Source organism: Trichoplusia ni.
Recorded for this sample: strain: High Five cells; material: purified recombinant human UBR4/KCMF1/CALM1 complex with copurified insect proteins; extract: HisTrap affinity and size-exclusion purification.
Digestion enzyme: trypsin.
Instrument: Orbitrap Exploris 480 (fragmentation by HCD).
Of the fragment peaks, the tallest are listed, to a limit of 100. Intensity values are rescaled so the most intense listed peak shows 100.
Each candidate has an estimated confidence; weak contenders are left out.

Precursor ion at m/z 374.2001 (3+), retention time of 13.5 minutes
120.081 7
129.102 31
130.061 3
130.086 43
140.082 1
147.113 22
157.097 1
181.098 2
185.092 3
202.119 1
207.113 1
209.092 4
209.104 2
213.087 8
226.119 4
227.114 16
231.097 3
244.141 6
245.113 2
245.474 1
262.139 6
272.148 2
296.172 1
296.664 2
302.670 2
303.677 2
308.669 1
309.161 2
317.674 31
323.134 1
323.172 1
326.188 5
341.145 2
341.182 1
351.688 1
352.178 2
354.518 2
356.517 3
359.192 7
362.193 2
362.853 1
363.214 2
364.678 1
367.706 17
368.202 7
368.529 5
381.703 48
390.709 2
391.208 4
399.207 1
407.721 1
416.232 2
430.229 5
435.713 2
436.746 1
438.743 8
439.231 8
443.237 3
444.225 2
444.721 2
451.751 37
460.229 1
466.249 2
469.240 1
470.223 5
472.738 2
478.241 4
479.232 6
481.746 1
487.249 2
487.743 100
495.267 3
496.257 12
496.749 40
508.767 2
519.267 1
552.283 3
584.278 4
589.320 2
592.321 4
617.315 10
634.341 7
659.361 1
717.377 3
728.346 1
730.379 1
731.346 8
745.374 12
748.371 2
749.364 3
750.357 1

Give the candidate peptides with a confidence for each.
SRFSRQPDK (confident)

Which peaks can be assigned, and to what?
imm F 120.081
y1-18 129.102
y1-17 130.086
y1 147.113
internal PD-28 185.092
internal PD 213.087
internal QP 226.119
b2-17 227.114
b2 244.141
y2-17 245.113
y2 262.139
b5-18^2 308.669
b5-17^2 309.161
b5^2 317.674
internal QPD 341.145
y3-18 341.182
y3 359.192
a3 363.214
parent-17^3 368.529
b6^2 381.703
b3 391.208
b7^2 430.229
y7^2 439.231
b4-18 460.229
y4-18 469.240
y4-17 470.223
b4 478.241
b8-17^2 479.232
y4 487.249
b8^2 487.743
y8-17^2 508.767
internal FSRQ 519.267
b5-17 617.315
b5 634.341
y6 730.379
b6-17 745.374

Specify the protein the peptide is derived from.
Paired amphipathic helix protein Sin3b (LOC113504319, A0A7E5WQC9), residues 334 to 342.

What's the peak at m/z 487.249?
The ion y4 accounts for m/z 487.249: the last 4 residues (QPDK), charge 1+.